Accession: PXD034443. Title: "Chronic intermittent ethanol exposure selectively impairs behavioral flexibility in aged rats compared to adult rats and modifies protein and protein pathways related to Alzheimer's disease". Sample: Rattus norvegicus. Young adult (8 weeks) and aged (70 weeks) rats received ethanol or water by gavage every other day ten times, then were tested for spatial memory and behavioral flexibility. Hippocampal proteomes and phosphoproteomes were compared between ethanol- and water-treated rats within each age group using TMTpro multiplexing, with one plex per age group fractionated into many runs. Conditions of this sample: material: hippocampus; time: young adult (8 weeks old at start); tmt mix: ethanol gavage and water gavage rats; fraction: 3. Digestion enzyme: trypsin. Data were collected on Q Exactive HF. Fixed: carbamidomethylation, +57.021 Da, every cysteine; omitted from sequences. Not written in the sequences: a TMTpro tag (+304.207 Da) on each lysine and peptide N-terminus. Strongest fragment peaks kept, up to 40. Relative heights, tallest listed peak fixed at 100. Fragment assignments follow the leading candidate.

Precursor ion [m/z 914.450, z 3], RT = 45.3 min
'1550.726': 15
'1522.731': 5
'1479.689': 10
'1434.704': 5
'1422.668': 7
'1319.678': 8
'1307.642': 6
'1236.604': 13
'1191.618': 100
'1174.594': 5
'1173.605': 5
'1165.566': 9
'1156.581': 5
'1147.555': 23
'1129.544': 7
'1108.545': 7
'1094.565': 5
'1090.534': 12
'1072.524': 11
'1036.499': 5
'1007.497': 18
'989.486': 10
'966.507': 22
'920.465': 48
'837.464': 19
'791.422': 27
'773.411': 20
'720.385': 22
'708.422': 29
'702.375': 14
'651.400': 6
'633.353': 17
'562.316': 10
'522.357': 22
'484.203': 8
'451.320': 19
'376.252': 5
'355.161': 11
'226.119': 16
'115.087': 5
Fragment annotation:
mz,ion
226.12,int PQ
355.16,int PQE
376.25,b1
451.32,y1
484.20,int PQEE
522.36,y2
562.32,b3
633.35,b4
651.40,y3
702.38,b5-H2O
708.42,y4
720.39,b5
773.41,b6-H2O
791.42,b6
837.46,y5
920.47,b7
966.51,y6
989.49,b8-H2O
1007.50,b8
1094.57,y7
1108.55,b9
1147.56,b10-H2O
1165.57,b10
1173.61,y8-H2O
1174.59,y8-NH3
1191.62,y8
1236.60,b11
1307.64,b12
1319.68,y10
1422.67,b13
1434.70,y11
1479.69,b14
1522.73,a15
1550.73,b15
Matches:
#1 AGEASAESTGAADGAPQEEGEAK 0.99
Modifications: only the fixed ones; Share of listed intensity explained: 93%; Cleavages seen: 21 of 22; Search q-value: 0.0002; Residues the ladder does not order: G2-E3